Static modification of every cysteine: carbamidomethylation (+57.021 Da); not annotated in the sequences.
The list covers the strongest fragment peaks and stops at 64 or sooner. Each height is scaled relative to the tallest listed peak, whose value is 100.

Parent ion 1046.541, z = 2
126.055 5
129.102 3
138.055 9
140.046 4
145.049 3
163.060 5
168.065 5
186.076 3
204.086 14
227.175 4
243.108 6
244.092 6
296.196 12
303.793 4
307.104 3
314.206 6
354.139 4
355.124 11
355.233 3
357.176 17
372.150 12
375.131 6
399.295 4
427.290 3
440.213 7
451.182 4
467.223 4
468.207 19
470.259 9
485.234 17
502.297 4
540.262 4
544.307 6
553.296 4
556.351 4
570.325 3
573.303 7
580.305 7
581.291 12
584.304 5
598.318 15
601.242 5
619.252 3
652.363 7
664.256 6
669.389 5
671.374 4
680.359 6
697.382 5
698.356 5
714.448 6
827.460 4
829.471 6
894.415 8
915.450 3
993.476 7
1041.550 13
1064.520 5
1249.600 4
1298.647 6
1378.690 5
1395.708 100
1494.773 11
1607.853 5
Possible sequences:
* QNELLVPGAEPDDIVVANAK 90%
Modifications: none; Matched intensity: 64%; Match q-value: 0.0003; Order not fixed by the main ion series: Q1-N2, G8-E10, P11-D12, I14-V15, V16-K20
Ion assignments: 502.297 is y5, 714.448 is y7, 829.471 is y8, 1041.550 is y10, 1298.647 is y13, 1395.708 is y14, 698.356 is y14^2, 1494.773 is y15, 1607.853 is y16, 243.108 is b2, 372.150 is b3, 485.234 is b4, 598.318 is b5, 697.382 is b6, 129.102 is y1-H2O, 1378.690 is y14-NH3, 354.139 is b3-H2O, 355.124 is b3-NH3, 467.223 is b4-H2O, 468.207 is b4-NH3, 580.305 is b5-H2O, 581.291 is b5-NH3, 680.359 is b6-NH3, 570.325 is a5, 669.389 is a6, 227.175 is internal LL, 244.092 is internal NE, 357.176 is internal NEL, 470.259 is internal NELL, 540.262 is internal PDDIV

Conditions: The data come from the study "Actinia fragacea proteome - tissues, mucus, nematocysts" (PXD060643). organism=Actinia fragacea. Sample details: material: nematocysts; extract: SDT buffer protein extract, trypsin digest. Protease for the digest: trypsin. The mass spectrometer used for acquisition was Q Exactive HF.